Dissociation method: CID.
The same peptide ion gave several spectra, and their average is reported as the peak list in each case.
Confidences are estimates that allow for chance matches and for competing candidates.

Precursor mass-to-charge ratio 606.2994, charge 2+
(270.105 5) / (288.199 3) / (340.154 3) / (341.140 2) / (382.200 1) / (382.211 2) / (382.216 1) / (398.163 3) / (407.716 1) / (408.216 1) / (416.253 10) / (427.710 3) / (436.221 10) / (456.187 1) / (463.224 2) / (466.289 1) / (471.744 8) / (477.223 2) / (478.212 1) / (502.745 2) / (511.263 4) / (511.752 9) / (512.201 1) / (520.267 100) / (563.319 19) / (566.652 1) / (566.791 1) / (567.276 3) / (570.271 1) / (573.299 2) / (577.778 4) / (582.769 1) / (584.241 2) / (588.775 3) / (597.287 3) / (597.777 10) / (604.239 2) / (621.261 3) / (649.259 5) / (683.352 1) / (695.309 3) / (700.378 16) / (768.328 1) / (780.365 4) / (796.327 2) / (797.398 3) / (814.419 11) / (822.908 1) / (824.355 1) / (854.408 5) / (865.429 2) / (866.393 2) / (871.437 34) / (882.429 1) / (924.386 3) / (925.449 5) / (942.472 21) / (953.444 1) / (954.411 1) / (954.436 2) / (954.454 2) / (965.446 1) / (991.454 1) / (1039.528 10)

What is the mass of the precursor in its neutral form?
Subtract 1.00728 from the m/z and multiply the result by 2: 1210.584 Da.

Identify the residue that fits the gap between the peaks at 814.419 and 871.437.
Gap of 57.018 observed, consistent with residue mass 57.021 for glycine (G).

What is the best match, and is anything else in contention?
GDPAGNHFQIR
Posterior probability: 0.99

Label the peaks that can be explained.
  270.105 b3
  288.199 y2
  340.154 int(PAGN)
  341.140 b4
  398.163 b5
  407.716 y6^2
  408.216 y6^2 13C
  416.253 y3
  427.710 y7-17^2
  436.221 y7^2
  456.187 int(GNHF)
  463.224 y8-17^2
  471.744 y8^2
  511.752 y9-17^2
  512.201 b6
  520.267 y9^2
  563.319 y4
  577.778 y10^2
  597.287 p-18^2
  597.777 p-17^2
  621.261 a7
  649.259 b7
  683.352 y5-17
  700.378 y5
  768.328 a8
  796.327 b8
  797.398 y6-17
  814.419 y6
  854.408 y7-17
  871.437 y7
  924.386 b9
  925.449 y8-17
  942.472 y8
  1039.528 y9

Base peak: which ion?
The ion y9^2 accounts for m/z 520.267: the last 9 residues (PAGNHFQIR), charge 2+.

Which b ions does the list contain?
b3, b4, b5, b6, b7, b8 and b9.

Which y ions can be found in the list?
y2, y3, y4, y5, y6, y7, y8, y9 and y10.